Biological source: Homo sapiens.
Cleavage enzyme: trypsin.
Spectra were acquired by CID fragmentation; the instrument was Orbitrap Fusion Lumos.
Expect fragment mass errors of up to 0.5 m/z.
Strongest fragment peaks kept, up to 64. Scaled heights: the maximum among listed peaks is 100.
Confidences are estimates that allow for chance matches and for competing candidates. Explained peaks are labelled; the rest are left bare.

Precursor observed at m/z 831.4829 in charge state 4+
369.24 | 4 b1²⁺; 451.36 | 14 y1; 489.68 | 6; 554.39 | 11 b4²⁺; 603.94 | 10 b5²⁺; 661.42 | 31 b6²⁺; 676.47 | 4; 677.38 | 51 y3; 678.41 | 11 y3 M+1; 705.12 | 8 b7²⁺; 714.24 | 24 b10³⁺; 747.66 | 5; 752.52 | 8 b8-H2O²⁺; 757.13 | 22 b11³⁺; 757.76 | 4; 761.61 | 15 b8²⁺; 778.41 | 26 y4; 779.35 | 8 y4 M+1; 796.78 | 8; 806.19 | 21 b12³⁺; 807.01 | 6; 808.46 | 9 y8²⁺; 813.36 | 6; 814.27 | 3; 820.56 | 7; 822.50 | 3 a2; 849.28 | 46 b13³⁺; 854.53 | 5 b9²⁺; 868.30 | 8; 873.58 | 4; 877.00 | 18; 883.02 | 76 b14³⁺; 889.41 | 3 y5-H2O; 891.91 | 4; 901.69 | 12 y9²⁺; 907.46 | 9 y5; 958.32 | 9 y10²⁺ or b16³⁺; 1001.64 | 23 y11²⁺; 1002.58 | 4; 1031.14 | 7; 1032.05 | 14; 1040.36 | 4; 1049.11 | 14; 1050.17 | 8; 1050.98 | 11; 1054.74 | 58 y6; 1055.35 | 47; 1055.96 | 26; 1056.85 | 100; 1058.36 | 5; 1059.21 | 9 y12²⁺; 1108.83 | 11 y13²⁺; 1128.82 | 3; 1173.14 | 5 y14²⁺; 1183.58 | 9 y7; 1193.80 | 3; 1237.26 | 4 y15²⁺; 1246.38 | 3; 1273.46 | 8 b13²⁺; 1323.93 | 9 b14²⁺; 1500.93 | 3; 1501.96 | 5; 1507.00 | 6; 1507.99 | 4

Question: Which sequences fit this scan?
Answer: (tmtpro)-K(tmtpro)LQEVDSLWK(tmtpro)EFETPEK(tmtpro)
Probability: 0.99

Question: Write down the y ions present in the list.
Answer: y1, y3, y4, y5, y6, y7, y8, y9, y11, y12, y13, y14 and y15.